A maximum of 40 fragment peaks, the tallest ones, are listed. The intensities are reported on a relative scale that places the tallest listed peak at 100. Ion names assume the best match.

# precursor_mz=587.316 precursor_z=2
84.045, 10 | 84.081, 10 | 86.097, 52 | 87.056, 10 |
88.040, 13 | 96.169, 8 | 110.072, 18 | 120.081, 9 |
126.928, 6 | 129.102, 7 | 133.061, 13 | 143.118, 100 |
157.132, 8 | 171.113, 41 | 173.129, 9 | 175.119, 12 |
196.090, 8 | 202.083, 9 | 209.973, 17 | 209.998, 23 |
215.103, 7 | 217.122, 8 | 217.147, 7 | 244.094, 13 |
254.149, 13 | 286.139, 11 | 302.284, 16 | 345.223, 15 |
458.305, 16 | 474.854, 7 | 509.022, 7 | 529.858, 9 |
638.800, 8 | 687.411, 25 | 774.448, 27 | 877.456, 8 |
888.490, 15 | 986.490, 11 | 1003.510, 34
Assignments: y1 = 175.12, y3 = 345.22, y4 = 458.31, y7 = 687.41, y8 = 774.45, y9 = 888.49, y10 = 1003.51, b2 = 171.11, b3 = 286.14, y10-NH3 = 986.49, a2 = 143.12, NS internal = 202.08, VD internal = 215.10, L/I immonium = 86.10, N immonium = 87.06, D immonium = 88.04
Candidates, best first:
  AVDNSGTAIGLR (confidence 99%)
Molecular formula: C48H84N16O18 | Bond coverage: 7 of 11 | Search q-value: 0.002

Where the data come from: Organisms in this study: Hordeum vulgare and Rhizopus arrhizus. Sample conditions: treatment: solid-state fermentation with Rhizopus oryzae; material: brewer's spent grain. The digesting enzyme was trypsin. The mass spectrometer used was Q Exactive HF, with HCD as the fragmentation method.